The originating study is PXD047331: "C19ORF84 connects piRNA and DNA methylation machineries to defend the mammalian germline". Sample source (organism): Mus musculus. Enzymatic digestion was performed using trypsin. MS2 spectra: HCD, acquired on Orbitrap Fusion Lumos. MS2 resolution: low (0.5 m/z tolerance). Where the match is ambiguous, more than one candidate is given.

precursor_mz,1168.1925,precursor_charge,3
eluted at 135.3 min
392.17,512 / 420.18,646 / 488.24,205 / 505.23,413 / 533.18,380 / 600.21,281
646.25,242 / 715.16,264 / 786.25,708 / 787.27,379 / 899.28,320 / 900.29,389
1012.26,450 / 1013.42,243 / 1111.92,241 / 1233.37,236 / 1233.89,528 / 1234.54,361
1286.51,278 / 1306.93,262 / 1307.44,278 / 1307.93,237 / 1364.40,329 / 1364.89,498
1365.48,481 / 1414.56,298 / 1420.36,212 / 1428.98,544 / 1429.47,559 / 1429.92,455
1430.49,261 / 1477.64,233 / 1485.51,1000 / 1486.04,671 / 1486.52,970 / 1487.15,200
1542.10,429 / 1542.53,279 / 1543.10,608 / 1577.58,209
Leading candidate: AGAGYILEDFNEAQC[Carbamidomethyl]NTAYQC[Carbamidomethyl]LLIADQ[Deamidated]HC[Carbamidomethyl]R (confidence 0.55); or AGAGYILEDFNEAQC[Carbamidomethyl]NTAYQ[Deamidated]C[Carbamidomethyl]LLIADQHC[Carbamidomethyl]R (confidence 0.05); or other (confidence 0.40)
Peak identities, taking the likeliest candidate:
y24++: 1485.51
b5: 420.18
y23++: 1429.47
y20++: 1233.89
y22++: 1364.89
y16++: 1012.26
y25++: 1542.10
a6: 505.23
y7: 900.29
b6: 533.18
y6: 787.27
y11: 1414.56
y21++: 1307.44
y10: 1286.51
y8: 1013.42
b7: 646.25
y18++: 1111.92
y23-H2O++ or y23-NH3++: 1420.36
y12: 1577.58